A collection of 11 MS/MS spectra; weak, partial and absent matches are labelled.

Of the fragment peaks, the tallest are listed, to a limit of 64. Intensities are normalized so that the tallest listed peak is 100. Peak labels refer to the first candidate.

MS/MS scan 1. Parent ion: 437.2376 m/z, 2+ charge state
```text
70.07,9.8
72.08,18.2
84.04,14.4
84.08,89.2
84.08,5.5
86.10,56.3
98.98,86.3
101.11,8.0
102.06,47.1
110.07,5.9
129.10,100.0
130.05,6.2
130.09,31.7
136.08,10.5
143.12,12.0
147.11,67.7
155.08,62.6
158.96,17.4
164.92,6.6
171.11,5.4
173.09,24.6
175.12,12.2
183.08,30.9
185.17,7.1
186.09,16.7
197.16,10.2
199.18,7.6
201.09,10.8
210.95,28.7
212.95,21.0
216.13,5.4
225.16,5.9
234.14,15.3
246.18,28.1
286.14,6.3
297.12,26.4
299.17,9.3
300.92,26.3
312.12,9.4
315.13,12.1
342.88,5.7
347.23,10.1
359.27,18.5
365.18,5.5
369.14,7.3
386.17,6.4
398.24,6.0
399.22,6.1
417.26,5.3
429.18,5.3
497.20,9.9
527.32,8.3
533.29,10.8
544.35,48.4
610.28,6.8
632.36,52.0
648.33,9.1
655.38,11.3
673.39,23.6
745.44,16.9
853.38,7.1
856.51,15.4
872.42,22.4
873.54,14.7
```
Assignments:
ion	m/z
y1	147.11
y2	246.18
y3	359.27
y5	544.35
y6	673.39
b2	201.09
y1-H2O	129.10
y1-NH3	130.09
y5-NH3	527.32
y6-H2O	655.38
b2-H2O	183.08
b3-H2O	312.12
b4-H2O	369.14
b5-H2O	497.20
b6-H2O	610.28
a1	102.06
a2	173.09
EGQ-H2O internal	297.12
GQL internal	299.17
EGQ internal	315.13
AEGQ internal	386.17
GQLV internal	398.24
imm(V)	72.08
imm(E-H2O)	84.04
imm(K-NH3)	84.08
imm(L/I)	86.10
imm(K)	101.11
Best candidate: EAEGQLVK
Probability correct: 0.90
Chemical formula: C37H64N10O14 | Backbone bonds with an ion: 5 of 7 | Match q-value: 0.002

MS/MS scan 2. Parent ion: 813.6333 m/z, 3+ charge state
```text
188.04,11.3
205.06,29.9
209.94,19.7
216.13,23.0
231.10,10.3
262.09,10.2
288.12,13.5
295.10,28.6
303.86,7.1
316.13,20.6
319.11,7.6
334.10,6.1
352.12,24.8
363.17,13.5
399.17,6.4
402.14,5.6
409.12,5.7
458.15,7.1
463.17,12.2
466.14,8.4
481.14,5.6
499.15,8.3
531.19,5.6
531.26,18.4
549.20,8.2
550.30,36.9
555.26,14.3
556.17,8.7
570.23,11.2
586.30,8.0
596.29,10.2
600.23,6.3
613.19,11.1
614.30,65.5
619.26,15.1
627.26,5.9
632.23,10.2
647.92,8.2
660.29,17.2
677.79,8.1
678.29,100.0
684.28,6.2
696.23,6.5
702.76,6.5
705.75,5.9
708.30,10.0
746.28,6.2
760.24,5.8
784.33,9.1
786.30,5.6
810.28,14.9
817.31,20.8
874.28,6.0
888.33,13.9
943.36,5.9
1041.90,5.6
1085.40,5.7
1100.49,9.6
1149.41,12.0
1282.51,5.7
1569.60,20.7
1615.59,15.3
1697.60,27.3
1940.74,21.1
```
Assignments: no assignments
Best candidate: no confident match

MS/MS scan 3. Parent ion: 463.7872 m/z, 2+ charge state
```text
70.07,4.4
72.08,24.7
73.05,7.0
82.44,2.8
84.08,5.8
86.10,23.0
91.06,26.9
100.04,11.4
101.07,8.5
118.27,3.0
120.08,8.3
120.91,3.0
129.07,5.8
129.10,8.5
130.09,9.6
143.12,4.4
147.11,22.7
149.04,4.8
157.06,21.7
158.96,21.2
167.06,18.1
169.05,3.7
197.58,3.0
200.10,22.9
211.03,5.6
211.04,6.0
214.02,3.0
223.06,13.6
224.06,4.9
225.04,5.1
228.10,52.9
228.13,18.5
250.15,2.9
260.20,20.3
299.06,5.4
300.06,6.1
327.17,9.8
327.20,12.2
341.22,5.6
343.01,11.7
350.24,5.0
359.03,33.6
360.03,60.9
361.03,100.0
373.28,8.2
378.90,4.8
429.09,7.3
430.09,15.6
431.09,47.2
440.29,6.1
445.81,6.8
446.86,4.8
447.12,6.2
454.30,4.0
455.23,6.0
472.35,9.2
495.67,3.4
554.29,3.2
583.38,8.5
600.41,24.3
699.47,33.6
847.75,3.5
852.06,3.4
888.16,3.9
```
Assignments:
ion	m/z
y1	147.11
y2	260.20
y3	373.28
b2	200.10
b5	554.29
y1-H2O	129.10
y1-NH3	130.09
imm(P)	70.07
imm(K-NH3)	84.08
imm(L/I)	86.10
imm(Q)	101.07
Best candidate: AQEPKLLK
Probability correct: 0.30

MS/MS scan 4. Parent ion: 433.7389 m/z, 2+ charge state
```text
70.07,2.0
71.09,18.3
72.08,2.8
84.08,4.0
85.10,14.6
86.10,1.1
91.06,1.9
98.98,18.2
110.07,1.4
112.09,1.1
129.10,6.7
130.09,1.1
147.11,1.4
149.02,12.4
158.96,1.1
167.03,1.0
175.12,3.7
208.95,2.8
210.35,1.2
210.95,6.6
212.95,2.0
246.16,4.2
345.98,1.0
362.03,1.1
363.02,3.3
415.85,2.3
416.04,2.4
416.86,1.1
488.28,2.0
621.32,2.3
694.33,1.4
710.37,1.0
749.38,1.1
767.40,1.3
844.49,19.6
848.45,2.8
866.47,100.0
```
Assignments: no assignments
Best candidate: no confident match

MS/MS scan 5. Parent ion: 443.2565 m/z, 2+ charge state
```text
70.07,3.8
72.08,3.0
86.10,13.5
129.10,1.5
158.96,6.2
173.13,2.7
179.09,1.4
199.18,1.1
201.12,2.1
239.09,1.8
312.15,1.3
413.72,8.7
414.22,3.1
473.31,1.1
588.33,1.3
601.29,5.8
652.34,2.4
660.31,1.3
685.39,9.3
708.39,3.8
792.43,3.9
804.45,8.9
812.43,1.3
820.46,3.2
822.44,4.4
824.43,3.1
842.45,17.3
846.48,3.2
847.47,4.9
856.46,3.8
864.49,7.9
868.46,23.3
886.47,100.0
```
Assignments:
ion	m/z
y4	473.31
y5	588.33
y6	685.39
b2	201.12
y1-H2O	129.10
a2	173.13
imm(P)	70.07
imm(V)	72.08
imm(L/I)	86.10
Best candidate: LSPDVLNK
Probability correct: 0.70

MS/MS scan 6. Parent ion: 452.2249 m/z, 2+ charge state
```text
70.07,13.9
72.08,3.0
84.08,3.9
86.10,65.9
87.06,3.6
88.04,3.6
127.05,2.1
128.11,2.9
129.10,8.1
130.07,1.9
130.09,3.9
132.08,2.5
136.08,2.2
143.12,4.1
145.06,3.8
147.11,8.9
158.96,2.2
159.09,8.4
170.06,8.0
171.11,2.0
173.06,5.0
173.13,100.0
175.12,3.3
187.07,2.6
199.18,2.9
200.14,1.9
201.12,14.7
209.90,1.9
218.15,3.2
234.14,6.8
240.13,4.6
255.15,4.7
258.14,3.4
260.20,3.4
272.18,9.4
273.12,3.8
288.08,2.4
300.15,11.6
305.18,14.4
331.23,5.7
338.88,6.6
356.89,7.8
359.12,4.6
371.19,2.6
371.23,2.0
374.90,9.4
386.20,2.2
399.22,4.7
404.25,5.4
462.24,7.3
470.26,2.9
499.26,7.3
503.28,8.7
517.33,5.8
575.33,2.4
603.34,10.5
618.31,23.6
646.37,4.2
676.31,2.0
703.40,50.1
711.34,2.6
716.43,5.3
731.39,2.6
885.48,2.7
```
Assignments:
ion	m/z
y1	147.11
y2	260.20
y3	331.23
y5	503.28
y6	618.31
y7	731.39
b2	173.06
y1-H2O	129.10
y1-NH3	130.09
a1	88.04
a2	145.06
a3	258.14
DGD internal	288.08
DAL internal	300.15
DGDA internal	359.12
imm(K-NH3)	84.08
imm(L/I)	86.10
Best candidate: DGLDGDALK
Probability correct: 0.90
Chemical formula: C37H62N10O16 | Backbone bonds with an ion: 6 of 8 | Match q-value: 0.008

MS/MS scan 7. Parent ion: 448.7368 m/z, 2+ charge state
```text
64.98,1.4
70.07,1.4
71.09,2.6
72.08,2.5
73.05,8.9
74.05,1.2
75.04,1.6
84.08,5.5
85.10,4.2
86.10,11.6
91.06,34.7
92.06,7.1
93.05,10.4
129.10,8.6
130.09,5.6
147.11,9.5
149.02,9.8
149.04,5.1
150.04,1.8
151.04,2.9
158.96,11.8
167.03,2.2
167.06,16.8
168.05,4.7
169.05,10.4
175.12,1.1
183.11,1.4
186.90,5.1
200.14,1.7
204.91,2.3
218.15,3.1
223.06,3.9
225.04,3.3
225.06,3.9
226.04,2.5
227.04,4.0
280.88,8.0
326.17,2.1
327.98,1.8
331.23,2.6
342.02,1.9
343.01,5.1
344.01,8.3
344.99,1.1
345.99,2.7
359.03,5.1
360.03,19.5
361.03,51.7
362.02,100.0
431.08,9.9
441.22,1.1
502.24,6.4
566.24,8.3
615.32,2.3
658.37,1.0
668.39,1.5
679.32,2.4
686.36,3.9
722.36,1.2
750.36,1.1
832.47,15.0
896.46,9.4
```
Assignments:
ion	m/z
y1	147.11
y2	218.15
y3	331.23
b4	566.24
b5	679.32
b6	750.36
y1-H2O	129.10
y1-NH3	130.09
y2-H2O	200.14
b4-CH4SO	502.24
b5-CH4SO	615.32
b6-CH4SO	686.36
a6	722.36
precursor	896.46
imm(K-NH3)	84.08
imm(L/I)	86.10
Best candidate: RFM[+15.9949]DIAK
Probability correct: 0.45

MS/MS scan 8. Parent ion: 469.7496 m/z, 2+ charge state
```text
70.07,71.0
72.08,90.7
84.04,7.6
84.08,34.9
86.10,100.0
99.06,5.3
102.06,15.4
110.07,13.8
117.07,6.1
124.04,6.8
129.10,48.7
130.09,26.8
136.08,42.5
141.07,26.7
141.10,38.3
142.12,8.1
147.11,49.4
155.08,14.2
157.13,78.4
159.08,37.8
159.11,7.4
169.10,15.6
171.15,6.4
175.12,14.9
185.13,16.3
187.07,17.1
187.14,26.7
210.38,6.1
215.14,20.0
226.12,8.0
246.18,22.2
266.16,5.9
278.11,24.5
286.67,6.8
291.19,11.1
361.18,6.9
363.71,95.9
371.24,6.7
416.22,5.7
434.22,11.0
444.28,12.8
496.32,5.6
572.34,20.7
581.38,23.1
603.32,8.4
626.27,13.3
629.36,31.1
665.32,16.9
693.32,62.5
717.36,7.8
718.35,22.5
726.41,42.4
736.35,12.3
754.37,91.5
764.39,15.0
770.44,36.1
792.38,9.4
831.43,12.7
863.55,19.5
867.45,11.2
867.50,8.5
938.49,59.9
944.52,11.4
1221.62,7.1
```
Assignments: no assignments
Best candidate: unassigned

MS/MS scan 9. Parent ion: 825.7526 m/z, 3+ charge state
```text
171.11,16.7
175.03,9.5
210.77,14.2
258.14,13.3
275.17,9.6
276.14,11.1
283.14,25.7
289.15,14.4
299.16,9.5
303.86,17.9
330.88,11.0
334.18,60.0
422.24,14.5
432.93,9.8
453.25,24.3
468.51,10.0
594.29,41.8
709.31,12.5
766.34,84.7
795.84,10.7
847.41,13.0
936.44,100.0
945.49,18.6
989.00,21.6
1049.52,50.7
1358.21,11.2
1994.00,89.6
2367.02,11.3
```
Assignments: no assignments
Best candidate: unknown

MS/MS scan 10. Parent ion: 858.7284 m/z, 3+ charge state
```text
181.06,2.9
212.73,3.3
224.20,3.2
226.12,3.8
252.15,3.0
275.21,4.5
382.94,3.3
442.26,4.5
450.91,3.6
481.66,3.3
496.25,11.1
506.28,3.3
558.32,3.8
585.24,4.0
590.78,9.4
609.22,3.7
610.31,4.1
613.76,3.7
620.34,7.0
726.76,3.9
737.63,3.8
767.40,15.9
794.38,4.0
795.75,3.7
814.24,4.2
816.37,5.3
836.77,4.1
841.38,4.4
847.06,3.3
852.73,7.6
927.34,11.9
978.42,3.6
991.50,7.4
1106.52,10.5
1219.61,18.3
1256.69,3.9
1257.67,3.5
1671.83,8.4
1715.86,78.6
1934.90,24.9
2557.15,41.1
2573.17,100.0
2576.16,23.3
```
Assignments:
ion	m/z
y2	275.21
y6	620.34
y7	767.40
y9	991.50
y9(2+)	496.25
y10	1106.52
y11	1219.61
y11(2+)	610.31
y18	1934.90
b9	927.34
b11(2+)	585.24
precursor-H2O(3+)	852.73
Best candidate: [-17.0265]-QNGDNKGDDIESVLDSHFGSSNKK
Probability correct: 0.90
Chemical formula: C106H164N32O43 | Backbone bonds with an ion: 9 of 23 | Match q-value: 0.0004

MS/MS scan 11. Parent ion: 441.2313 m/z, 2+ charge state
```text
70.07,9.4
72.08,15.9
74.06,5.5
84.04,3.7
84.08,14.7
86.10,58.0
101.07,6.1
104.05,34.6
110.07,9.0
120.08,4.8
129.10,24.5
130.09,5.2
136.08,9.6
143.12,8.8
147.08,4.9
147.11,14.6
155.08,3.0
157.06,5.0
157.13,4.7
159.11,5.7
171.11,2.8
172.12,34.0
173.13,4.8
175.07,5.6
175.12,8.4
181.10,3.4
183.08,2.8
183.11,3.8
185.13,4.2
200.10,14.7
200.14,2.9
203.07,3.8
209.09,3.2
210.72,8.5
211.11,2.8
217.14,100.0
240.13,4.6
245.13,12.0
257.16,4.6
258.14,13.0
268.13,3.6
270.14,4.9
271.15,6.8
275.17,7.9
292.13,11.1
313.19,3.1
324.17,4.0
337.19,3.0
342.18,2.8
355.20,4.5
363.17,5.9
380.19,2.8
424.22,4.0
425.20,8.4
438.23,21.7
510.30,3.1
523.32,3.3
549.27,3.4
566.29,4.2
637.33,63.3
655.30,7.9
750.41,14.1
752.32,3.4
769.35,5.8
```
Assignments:
ion	m/z
y1	147.11
y2	275.17
y3	438.23
y4	566.29
y5	637.33
y6	750.41
b2	245.13
y1-H2O	129.10
y1-NH3	130.09
y2-H2O	257.16
y2-NH3	258.14
y4-NH3	549.27
a2	217.14
IA-CO internal	157.13
IA internal	185.13
AQ internal	200.10
QY internal	292.13
IAQ internal	313.19
AQY internal	363.17
imm(Q-NH3)	84.04
imm(K-NH3)	84.08
imm(L/I)	86.10
imm(Q)	101.07
imm(M)	104.05
imm(Y)	136.08
Best candidate: MIAQYQK
Probability correct: 0.99
Chemical formula: C39H64N10O11S | Backbone bonds with an ion: 6 of 6 | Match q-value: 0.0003

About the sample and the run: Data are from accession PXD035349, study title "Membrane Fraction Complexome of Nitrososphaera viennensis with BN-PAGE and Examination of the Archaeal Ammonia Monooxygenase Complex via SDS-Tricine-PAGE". The biological source of the sample is Nitrososphaera viennensis EN76. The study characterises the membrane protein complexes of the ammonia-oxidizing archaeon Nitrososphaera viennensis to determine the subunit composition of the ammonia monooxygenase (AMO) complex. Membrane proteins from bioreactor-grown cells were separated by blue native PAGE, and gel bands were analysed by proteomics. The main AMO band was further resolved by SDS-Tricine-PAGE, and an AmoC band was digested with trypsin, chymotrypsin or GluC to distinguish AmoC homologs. Digestion of the proteins employed trypsin. Instrument of acquisition: Q Exactive HF. The peak lists were processed by MaxQuant, which moves fragments of known charge to their 1+ m/z.